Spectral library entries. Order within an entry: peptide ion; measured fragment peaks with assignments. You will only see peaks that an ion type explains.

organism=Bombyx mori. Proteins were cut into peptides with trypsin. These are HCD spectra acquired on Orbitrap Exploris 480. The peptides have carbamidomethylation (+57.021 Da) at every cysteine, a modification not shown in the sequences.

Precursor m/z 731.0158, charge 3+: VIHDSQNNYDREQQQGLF
166.087 (56) "y1";
185.165 (100) "a2";
213.160 (39) "b2";
350.218 (18) "b3";
465.244 (11) "b4";
552.273 (43) "b5";
800.364 (22) "b13^2";
864.396 (20) "b14^2";
928.430 (11) "b15^2";
948.421 (19) "b16-17^2";
956.932 (32) "b16^2";
1102.526 (25) "y9-18"
Posterior probability: 90%

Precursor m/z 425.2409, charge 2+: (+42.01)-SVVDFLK
102.055 (35) "a1";
120.081 (36) "Imm-F";
129.102 (16) "y1-18";
130.087 (14) "y1-17";
147.113 (31) "y1";
171.150 (3) "internal VV-28";
199.145 (1) "internal VV";
201.124 (100) "a2";
211.108 (8) "b2-18";
215.103 (8) "internal VD";
229.119 (16) "b2";
233.165 (5) "internal FL-28";
235.108 (3) "internal DF-28";
242.187 (3) "y2-18";
260.197 (19) "y2";
261.160 (2) "internal FL";
263.103 (7) "internal DF";
314.171 (2) "internal VVD";
328.187 (1) "b3";
362.172 (32) "internal VDF";
376.187 (2) "internal DFL";
407.266 (19) "y3";
443.215 (3) "b4";
461.241 (1) "internal VVDF";
475.256 (3) "internal VDFL";
505.268 (1) "y4-17";
522.294 (18) "y4";
603.345 (1) "y5-18";
621.362 (51) "y5";
720.433 (5) "y6"
Posterior probability: 85%

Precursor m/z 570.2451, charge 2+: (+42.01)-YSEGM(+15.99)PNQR
136.076 (29) "Imm-Y";
175.120 (14) "y1";
178.087 (100) "a1";
212.104 (4) "internal PN";
265.119 (21) "a2";
274.103 (4) "internal SEG";
275.104 (25) "b2-18";
293.114 (10) "b2";
303.178 (3) "y2";
404.147 (4) "b3-18";
461.165 (2) "b4-18";
479.176 (7) "b4";
497.249 (8) "y4-17";
514.275 (52) "y4";
538.247 (4) "precursor-64^2";
597.313 (4) "y5-64";
654.334 (26) "y6-64";
661.313 (4) "y5";
718.333 (21) "y6";
783.377 (31) "y7-64";
829.364 (2) "y7-18";
847.377 (19) "y7";
870.409 (29) "y8-64";
916.402 (2) "y8-18";
934.409 (16) "y8"
Posterior probability: 85%